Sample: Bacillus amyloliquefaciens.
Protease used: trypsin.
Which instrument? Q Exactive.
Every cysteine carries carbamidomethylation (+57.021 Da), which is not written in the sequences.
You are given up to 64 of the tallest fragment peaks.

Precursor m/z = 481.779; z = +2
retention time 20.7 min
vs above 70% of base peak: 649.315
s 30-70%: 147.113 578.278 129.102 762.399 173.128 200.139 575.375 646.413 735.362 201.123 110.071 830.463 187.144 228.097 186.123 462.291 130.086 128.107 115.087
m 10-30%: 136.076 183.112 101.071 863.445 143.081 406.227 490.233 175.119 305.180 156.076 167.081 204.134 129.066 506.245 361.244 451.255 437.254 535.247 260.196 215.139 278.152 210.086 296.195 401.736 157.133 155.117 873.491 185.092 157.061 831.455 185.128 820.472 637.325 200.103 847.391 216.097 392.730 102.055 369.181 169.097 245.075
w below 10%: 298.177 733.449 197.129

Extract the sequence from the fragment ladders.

Precursor m/z 481.779 at 2+ works out to 961.543 Da neutral mass.

y-ion series, C-terminus onward, starting at 19.018 (water plus a proton):
y1 147.113: +128.095 = K
y2 260.196: +113.083 = L/I
y3 361.244: +101.048 = T
y4 462.291: +101.047 = T
y5 575.375: +113.084 = L/I
y6 646.413: +71.038 = A
y7 733.449: +87.036 = S
y8 820.472: +87.023 = S
Delta (MH+ - last y): 142.08 = a gap consistent with A + A

Together the steps give (142.08 Da)SSALTTLK, with each open stretch written as its mass. Any L could be I.

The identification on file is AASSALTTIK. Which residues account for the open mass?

142.08 Da is AA, whose residues add up to 142.074.
Peptide mass: 961.544 Da (calculated).

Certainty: secure, 99%
Annotated peaks:
115.087  a2
129.102  y1-H2O
130.086  y1-NH3
143.081  b2
147.113  y1
260.196  y2
361.244  y3
401.736  y8-H2O(2+)
437.254  y9-H2O(2+)
462.291  y4
575.375  y5
646.413  y6
733.449  y7
820.472  y8
Likely interfering peptide: VTLAGDTTGK (2+), giving b2 201.123, y2 204.134, y3 305.180, y4 406.227, y6 578.278, y7 649.315, y8 762.399, y9 863.445